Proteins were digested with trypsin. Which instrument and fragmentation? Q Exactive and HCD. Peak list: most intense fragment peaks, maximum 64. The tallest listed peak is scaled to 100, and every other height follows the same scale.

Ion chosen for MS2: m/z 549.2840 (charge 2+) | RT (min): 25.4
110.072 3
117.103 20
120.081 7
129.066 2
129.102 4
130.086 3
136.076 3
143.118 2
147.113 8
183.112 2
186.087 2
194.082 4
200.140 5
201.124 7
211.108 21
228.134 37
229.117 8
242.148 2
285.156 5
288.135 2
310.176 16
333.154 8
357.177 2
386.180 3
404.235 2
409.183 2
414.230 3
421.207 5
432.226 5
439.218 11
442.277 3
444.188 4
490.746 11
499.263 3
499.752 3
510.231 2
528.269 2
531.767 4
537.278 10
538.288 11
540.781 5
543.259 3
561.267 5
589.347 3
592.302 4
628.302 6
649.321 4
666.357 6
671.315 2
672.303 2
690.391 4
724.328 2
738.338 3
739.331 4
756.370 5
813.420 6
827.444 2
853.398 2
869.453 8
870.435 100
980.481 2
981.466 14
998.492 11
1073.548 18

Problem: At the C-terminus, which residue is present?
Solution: Lysine [K].

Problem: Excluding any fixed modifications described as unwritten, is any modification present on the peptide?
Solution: Negative.

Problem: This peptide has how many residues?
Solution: The peptide is 9 residues long.

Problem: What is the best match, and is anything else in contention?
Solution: VQGFQVEYK 99%

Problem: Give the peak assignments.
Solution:
y1 147.113
y2 310.176
y3 439.218
y4 538.288
y5 666.357
y6 813.420
y7 870.435
y8 998.492
y8^2 499.752
b2 228.134
b3 285.156
b4 432.226
y1-18 129.102
y1-17 130.086
y3-18 421.207
y5-17 649.321
y7-17 853.398
y8-18 980.481
y8-17 981.466
y8-18^2 490.746
b2-17 211.108
b5-17 543.259
a2 200.140
precursor-17^2 540.781
int(QG) 186.087
int(VE-28) 201.124
int(VE) 229.117
int(QGF) 333.154
int(QVE) 357.177
immonium F 120.081
immonium Y 136.076